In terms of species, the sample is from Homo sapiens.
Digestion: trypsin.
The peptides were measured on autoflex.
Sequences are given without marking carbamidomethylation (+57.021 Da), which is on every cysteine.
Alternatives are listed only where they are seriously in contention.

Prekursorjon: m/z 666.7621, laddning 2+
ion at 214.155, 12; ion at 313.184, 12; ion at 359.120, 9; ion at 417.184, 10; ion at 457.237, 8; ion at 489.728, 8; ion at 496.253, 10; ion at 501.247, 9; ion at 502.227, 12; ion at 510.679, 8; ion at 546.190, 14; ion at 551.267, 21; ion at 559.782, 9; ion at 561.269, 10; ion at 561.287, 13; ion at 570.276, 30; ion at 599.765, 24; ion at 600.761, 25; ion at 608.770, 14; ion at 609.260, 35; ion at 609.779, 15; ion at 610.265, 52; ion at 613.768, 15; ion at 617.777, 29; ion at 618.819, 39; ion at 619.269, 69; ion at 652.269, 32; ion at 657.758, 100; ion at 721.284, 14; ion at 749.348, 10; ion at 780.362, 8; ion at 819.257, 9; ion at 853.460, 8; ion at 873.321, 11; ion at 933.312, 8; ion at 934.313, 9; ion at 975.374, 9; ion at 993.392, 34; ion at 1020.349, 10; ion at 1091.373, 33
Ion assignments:
- y(6), 652.269
- y(7), 819.257
- y(8), 933.312
- y(9), 1020.349
- y(9)^2, 510.679
- y(10), 1091.373
- y(10)^2, 546.190
- b(3), 313.184
- y(5)-H3PO4, 457.237
- y(7)-H3PO4, 721.284
- y(10)-H3PO4, 993.392
- b(5)-H2O, 496.253
- a(2), 214.155
- p-H3PO4^2, 617.777
- p-H2O^2, 657.758
- y(8) isotope, 934.313
Rank 1: QIASNS(+79.97)PGSS(+79.97)PK, 75%; or QIASNS(+79.97)PGS(+79.97)SPK, 25%
The doubt is over which residue is modified.
Protein: Protein TANC1 (TANC1, Q9C0D5); Position in protein: 439-450